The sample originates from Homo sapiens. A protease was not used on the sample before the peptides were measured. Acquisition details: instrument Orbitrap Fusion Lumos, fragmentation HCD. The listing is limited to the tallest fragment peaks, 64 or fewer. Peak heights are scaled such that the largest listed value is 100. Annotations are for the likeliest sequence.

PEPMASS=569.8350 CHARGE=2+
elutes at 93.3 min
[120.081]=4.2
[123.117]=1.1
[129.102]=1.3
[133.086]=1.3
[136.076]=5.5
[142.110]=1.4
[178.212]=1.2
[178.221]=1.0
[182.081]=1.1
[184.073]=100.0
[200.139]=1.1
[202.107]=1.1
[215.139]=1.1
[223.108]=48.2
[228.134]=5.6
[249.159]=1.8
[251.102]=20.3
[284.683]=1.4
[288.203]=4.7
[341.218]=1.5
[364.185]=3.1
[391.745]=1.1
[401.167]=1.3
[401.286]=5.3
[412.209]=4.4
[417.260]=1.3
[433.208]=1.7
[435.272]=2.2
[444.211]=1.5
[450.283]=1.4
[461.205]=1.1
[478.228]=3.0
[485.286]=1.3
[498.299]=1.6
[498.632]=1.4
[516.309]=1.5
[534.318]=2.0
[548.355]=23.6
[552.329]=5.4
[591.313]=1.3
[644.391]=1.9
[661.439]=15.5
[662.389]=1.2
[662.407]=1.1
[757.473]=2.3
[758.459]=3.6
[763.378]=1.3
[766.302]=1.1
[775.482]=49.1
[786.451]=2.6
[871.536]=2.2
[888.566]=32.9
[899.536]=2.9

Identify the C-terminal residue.
Leucine or isoleucine, symbol L/I.

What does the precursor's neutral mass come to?
1137.655 Da = 2 × (m/z − 1.00728).

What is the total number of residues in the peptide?
The peptide has 9 residues.

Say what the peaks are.
y2 = 288.203 | y3 = 401.286 | y4 = 548.355 | y5 = 661.439 | y6 = 775.482 | y7 = 888.566 | b2 = 251.102 | b3 = 364.185 | b4 = 478.228 | b5 = 591.313 | y6-NH3 = 758.459 | y7-NH3 = 871.536 | b4-NH3 = 461.205 | a2 = 223.108 | int(IN-CO) = 200.139 | int(IN) = 228.134 | int(INI) = 341.218 | int(FLR) = 417.260 | imm F = 120.081 | imm Y = 136.076

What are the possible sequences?
SYINIFLRL (confidence 99%)

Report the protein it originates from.
17-beta-hydroxysteroid dehydrogenase 13 (HSD17B13, Q7Z5P4), residues 261 to 269.

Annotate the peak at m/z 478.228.
For m/z 478.228, the assignment is b4: the first 4 residues (SYIN), charge 1+.